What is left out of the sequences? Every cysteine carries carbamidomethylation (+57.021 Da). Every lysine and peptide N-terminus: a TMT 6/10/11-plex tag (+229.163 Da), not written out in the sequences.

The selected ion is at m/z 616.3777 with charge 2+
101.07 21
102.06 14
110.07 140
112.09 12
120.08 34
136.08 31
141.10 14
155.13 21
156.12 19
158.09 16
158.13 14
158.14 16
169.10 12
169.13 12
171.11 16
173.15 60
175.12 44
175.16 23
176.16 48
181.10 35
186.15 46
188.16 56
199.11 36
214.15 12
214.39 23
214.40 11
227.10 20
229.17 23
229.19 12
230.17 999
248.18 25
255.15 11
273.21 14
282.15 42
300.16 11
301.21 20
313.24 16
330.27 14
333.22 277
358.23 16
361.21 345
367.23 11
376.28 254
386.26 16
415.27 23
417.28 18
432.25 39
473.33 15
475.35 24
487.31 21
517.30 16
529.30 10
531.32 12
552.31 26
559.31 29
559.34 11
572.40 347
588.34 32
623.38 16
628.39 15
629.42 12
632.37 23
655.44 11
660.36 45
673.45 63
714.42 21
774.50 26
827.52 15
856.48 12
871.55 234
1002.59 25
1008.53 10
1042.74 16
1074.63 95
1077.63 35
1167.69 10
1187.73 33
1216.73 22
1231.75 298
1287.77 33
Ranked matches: {"MPTTPVK": "99%"}
PTMs: only the fixed ones | Monoisotopic mass: 1230.7412 Da | Matched intensity: 66% | Bonds covered: 6 of 6 | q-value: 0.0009 | Protein's organism: Homo sapiens
Identified fragments: 230.17 tag ion | 282.15 int PTT-H2O | 300.16 int PTT | 333.22 a1 | 361.21 b1 | 376.28 y1 | 475.35 y2 | 531.32 a3 | 559.31 b3 | 572.40 y3 | 632.37 a4 | 655.44 y4-H2O | 660.36 b4 | 673.45 y4 | 774.50 y5 | 856.48 b6 | 871.55 y6 | 1231.75 parent

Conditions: Sample origin: Homo sapiens. Sample conditions: strain: iPSC line with NKX2-1 GFP and SFTPC tdTomato reporters; material: iPSC-derived alveolar epithelial type 2 cells; genotype: doxycycline-inducible KRAS G12D in AAVS1; extract: whole proteome; tmt mix: doxycycline vs vehicle. Protein digestion was performed with trypsin. Acquired on Q Exactive HF-X. Processing: isotope clusters collapsed and converted to charge 1; other peaks left as measured.